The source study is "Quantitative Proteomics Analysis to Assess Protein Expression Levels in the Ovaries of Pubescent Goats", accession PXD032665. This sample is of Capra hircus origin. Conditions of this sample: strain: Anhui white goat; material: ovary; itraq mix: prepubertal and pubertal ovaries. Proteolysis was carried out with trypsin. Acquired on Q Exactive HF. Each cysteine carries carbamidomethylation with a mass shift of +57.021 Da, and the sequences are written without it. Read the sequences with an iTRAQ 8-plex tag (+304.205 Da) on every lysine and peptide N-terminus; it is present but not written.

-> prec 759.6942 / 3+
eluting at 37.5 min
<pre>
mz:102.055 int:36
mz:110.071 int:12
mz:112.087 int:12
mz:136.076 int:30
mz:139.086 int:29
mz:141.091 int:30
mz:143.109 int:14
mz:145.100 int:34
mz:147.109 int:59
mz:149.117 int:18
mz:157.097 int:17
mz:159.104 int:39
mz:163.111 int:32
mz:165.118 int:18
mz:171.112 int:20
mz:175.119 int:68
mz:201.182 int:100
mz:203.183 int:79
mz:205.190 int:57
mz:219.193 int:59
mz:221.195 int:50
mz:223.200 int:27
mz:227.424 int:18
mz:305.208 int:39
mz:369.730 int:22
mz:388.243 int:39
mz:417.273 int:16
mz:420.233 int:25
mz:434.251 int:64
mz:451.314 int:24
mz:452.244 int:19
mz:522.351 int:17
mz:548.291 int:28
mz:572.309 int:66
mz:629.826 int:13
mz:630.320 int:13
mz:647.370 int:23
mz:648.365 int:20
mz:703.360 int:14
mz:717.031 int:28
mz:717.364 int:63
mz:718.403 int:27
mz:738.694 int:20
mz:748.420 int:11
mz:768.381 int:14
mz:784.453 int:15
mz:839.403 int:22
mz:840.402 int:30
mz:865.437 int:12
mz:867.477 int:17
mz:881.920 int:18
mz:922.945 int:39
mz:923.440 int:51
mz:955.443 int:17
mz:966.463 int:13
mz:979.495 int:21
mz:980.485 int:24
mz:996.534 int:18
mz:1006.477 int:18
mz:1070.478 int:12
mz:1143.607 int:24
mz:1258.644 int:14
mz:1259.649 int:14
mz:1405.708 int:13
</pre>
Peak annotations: 175.119 is y1, 369.730 is y3^2+, 434.251 is y4^2+, 996.534 is y5, 1143.607 is y6, 572.309 is y6^2+, 1258.644 is y7, 629.826 is y7^2+, 1405.708 is y8, 703.360 is y8^2+, 452.244 is b1, 955.443 is b6-64, 1070.478 is b7-64, 102.055 is immonium E, 112.087 is immonium R-17, 1259.649 is y7 isotope
Proposed sequence: M(ox)M(ox)GSEFDFEEMKR, very strong
Modifications: oxidation on M1 and oxidation on M2; Molecular formula: C83[13C]14H153N23[15N]2O31S3; Monoisotopic mass: 2276.0737 Da; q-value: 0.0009; Protein match: Rab GDP dissociation inhibitor (GDI2, A0A452G6U5); Position in protein: 433-445; Organism: Capra hircus; Precursor neutral mass: 2276.061 Da